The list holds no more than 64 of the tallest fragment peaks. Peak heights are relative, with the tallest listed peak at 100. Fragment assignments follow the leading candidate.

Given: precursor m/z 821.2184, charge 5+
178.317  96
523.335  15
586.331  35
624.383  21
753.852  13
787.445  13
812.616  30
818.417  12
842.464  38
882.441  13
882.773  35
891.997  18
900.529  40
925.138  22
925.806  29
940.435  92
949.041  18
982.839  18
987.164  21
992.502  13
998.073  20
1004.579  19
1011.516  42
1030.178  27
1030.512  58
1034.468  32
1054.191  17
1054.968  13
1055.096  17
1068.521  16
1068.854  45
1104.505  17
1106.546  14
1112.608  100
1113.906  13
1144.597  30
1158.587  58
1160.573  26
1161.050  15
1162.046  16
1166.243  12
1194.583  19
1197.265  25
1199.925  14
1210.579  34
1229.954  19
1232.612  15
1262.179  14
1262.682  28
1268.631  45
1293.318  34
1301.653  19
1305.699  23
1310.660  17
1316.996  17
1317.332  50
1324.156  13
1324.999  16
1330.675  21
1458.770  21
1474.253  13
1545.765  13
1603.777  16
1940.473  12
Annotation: {"y19 2+": 1034.468, "y27 3+": 992.502, "z17 2+": 940.435, "z20 2+ +GGD": 1054.968, "z21 2+ +V": 1104.505, "z22 2+ +L": 1161.050, "z23 2+ +V": 1210.579, "z25 3+ +KP": 882.441, "z26 3+ +K": 925.138, "z27 3+ +W": 987.164, "z28 3+ +E": 1030.178, "z29 3+ +D": 1068.521, "z31 3+ +YI": 1160.573, "z35 3+": 1293.318, "z36 3+ +A": 1316.996, "c5": 523.335, "c6 +T": 624.383, "c7 +Y": 787.445, "c8 +I": 900.529, "c10 +DE": 1144.597, "c11 +W": 1330.675, "c12 +K": 1458.770, "c14 2+ +KP": 842.464, "c15 2+ +V": 891.997, "c17 2+ +LV": 998.073, "c19 2+ +GG": 1055.096, "c20 2+ +D": 1112.608, "c23 2+ +TPT": 1262.179, "c24 2+ +S": 1305.699, "c33 3+": 1229.954, "c36 3+ +DVA": 1324.999, "z25 3+ iso1": 882.773, "z28 3+ iso1": 1030.512, "z29 3+ iso1": 1068.854, "c23 2+ iso1": 1262.682, "z36 3+ iso1": 1317.332}
Sequence: HAAILTYIDEWKKPVLVGGDTPTSDGYMLFHDVDVAK (50%); else HAAILTYIDEWKKPVIVGGDTPTSDGYMLFHDVDVAK (50%)
Neutral mass: 4101.056 Da

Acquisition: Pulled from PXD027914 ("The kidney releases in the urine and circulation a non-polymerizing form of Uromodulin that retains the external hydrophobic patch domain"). enzyme=trypsin. For these spectra the fragmentation method was EThcD.